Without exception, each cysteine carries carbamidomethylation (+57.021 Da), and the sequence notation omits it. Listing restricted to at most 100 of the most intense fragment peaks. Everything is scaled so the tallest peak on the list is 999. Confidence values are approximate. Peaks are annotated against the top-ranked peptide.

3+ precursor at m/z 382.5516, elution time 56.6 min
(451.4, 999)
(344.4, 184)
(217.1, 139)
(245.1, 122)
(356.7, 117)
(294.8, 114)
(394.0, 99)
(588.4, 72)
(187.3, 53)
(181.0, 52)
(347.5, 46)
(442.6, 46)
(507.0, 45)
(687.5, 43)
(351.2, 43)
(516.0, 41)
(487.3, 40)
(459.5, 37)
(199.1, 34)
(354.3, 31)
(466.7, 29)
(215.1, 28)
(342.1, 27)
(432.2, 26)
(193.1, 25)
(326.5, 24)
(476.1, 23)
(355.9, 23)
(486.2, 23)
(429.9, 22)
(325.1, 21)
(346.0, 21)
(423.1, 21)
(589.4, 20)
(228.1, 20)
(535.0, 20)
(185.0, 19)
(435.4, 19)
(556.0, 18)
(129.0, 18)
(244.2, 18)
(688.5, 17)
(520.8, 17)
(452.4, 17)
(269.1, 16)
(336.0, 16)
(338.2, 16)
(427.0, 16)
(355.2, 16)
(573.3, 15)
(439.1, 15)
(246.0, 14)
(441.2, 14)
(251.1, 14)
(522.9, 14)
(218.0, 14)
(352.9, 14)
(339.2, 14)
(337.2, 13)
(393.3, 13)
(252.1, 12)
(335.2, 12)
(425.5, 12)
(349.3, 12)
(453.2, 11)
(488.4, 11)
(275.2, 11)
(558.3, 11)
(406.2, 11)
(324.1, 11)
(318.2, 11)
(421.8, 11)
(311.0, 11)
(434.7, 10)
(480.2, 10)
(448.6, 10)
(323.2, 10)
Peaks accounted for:
487.3 y4
588.4 y5
294.8 y5 2+
687.5 y6
344.4 y6 2+
394.0 y7 2+
451.4 y8 2+
516.0 y9 2+
245.1 b2
217.1 a2
488.4 y4 iso1
589.4 y5 iso1
688.5 y6 iso1
Possible sequences:
1) DEDVVTIVKK: very high, 99%
PTMs: none
Error: -0.9 ppm
Matched intensity: 58%
Source protein: Uncharacterized GTP-binding protein C9.07c (SPAC9.07c, Q9UT21)
Observed mass: 1144.633 Da

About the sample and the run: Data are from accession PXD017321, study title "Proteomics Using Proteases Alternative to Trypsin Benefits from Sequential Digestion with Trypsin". The sample was obtained from Schizosaccharomyces pombe OY26. Conditions of this sample: strain: oy26; material: whole cell lysate; extract: in-gel digest with AspN. Digestion of the proteins employed Asp-N. The mass spectrometer used was LTQ Orbitrap Elite, with CID as the fragmentation method. Low-resolution MS/MS; allow 0.5 m/z on fragment masses.